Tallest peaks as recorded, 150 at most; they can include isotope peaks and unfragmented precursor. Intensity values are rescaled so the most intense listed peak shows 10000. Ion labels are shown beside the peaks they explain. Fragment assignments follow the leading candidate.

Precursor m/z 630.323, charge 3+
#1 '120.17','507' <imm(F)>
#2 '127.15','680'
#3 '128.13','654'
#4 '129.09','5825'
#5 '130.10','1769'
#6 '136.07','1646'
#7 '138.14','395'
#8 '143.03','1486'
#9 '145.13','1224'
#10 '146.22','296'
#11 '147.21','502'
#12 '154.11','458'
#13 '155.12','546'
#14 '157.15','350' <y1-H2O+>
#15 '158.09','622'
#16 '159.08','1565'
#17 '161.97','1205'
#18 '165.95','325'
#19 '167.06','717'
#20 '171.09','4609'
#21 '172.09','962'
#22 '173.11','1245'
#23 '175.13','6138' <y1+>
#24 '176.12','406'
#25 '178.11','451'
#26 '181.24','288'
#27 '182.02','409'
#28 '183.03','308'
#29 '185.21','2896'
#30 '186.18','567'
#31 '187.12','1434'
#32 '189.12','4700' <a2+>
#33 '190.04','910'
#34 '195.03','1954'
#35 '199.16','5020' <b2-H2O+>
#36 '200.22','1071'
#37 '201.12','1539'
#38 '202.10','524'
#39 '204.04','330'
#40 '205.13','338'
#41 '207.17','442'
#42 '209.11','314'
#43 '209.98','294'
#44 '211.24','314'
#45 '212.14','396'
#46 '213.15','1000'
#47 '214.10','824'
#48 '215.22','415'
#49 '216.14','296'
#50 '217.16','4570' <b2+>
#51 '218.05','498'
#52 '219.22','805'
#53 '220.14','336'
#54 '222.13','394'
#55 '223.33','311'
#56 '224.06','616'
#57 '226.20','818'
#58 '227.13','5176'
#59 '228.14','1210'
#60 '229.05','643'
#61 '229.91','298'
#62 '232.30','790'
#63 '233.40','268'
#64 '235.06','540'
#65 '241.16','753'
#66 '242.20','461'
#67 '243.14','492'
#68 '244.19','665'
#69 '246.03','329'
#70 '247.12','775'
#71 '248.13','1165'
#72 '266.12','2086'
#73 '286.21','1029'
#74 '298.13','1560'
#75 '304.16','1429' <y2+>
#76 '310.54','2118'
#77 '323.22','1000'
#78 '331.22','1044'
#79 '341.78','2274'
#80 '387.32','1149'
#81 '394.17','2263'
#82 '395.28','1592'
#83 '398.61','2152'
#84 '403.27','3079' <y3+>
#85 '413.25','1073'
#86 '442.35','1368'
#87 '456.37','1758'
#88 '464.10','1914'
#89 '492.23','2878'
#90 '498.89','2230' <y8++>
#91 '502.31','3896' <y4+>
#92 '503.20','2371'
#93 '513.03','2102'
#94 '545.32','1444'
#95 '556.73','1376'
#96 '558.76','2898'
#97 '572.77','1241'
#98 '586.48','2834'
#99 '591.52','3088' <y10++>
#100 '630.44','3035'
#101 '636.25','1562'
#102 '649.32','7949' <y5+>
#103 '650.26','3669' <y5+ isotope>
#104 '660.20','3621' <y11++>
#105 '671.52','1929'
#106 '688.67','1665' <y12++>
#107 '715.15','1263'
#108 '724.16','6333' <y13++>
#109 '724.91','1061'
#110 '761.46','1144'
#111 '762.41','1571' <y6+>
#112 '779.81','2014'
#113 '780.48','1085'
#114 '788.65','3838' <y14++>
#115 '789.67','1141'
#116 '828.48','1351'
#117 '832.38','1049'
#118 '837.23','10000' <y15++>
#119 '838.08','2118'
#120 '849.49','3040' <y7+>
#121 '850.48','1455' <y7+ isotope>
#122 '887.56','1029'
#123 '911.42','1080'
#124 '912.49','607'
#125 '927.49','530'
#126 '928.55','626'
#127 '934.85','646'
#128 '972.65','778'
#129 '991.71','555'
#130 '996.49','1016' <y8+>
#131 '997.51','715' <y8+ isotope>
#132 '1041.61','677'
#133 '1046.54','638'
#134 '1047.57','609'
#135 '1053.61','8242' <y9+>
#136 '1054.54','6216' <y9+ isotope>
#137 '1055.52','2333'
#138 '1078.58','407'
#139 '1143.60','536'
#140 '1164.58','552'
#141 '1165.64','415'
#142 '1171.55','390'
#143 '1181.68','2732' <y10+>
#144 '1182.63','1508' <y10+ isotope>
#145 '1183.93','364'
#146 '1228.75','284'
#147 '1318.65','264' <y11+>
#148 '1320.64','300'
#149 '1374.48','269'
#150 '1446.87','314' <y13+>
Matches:
- TDPEAGHKGFSLFVVER, probability 99%
Modifications: none
Formula: C85H129N23O26
Share of listed intensity explained: 42%
Bonds covered: 15 of 16
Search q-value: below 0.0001
Source protein: Acyl-[acyl-carrier-protein] dehydrogenase MbtN (MSMEI_5062, I7GDP0)
Organism: Mycolicibacterium smegmatis
Precursor neutral mass: 1887.947 Da

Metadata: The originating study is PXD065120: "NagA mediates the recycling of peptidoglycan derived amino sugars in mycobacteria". The sample is from Mycolicibacterium smegmatis. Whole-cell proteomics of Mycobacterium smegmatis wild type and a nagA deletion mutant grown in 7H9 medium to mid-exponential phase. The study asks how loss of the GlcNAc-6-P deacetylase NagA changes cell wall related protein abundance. Experimental condition: material: whole cells; medium: Middlebrook 7H9; time: mid-exponential phase (OD600 0.8); genotype: wild type. The proteins underwent trypsin digestion. Data were collected on Orbitrap Fusion. Fragment tolerance: 0.5 m/z.